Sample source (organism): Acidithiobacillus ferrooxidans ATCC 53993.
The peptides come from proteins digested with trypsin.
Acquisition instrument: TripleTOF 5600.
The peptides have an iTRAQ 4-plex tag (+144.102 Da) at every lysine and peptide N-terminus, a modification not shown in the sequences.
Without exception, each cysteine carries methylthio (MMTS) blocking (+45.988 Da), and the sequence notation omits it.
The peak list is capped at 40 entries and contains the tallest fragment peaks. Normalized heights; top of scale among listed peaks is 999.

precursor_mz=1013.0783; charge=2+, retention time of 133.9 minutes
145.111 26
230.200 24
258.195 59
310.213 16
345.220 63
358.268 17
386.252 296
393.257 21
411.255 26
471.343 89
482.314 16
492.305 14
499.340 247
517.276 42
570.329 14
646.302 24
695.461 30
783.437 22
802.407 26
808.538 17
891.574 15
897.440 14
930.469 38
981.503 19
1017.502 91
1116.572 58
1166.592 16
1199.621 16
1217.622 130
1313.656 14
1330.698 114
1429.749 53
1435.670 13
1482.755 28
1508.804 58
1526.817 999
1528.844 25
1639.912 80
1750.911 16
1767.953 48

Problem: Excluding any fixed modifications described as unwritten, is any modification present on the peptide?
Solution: Modifications to report: none.

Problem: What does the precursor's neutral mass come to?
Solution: Computed: 2024.142 Da. Method: (m/z − 1.00728) × 2.

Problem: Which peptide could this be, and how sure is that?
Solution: LQIPVLTVSGAGVEGDAVR (99%)

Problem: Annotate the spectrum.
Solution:
1526.817,y16
386.252,b2
499.340,b3
1217.622,y13
1330.698,y14
1017.502,y11
471.343,a3
1639.912,y17
345.220,y3
258.195,b1
1508.804,y16-H2O
1116.572,y12
1429.749,y15
1767.953,y18
517.276,y5
930.469,y10
695.461,b5
802.407,y8
145.111,cleaved tag
230.200,a1
808.538,b6
310.213,int(IPV)
1199.621,y13-H2O
482.314,b3-NH3
891.574,b7-H2O
1313.656,y14-NH3

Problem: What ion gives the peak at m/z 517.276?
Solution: m/z 517.276 is identified as y5, representing the last 5 residues (GDAVR), charge 1+.

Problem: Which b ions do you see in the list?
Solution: b1, b2, b3, b5 and b6.

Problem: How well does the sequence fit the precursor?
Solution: From the calculated m/z, 1013.0767, an error of +1.6 ppm follows.

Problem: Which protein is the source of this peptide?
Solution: Pyridine nucleotide-disulfide oxidoreductase (DN052_12750, A0A2W1KCZ1), residues 895 to 913 (shared; other genes: 1).